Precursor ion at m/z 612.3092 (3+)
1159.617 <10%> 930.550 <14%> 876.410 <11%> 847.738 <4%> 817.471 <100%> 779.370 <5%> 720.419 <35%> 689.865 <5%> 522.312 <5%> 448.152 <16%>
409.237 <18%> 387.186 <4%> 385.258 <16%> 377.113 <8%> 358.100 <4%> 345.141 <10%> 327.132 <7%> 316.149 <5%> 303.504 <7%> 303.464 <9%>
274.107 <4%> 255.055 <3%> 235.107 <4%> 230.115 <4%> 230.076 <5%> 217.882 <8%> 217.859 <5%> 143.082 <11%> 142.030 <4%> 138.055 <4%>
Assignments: 143.08 b2, 230.08 int. ND, 230.12 b3, 316.15 int. SDI, 327.13 b4-18, 345.14 b4, 377.11 int. M(+15.99)ND, 385.26 y3, 387.19 int. ASDI, 409.24 y7^2, 448.15 int. AM(+15.99)ND, 522.31 y4, 720.42 y6, 817.47 y7, 930.55 y8, 1159.62 y10
Match: AASDIAM(+15.99)NDLPPTHPIR, firm, 99%
Elemental formula: C78H127N23O26S | Precursor mass error: +0.8 ppm | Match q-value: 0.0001 | Measured neutral mass: 1833.906 Da

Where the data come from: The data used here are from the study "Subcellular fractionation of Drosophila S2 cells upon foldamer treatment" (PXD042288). The sample originates from Drosophila melanogaster. The study examines how synthetic foldamers that mimic double-stranded DNA affect the chromatin-bound proteome, with a focus on interference with the origin recognition complex. Drosophila cells were grown with 10 µM foldamer or without foldamer for 48 h, then separated into subcellular fractions for proteomic comparison. Conditions of this sample: material: cultured cells; medium: Schneider's Drosophila medium; time: 48 h. Digestion was done with trypsin. The instrument in this experiment was Q Exactive HF; ions were fragmented by HCD.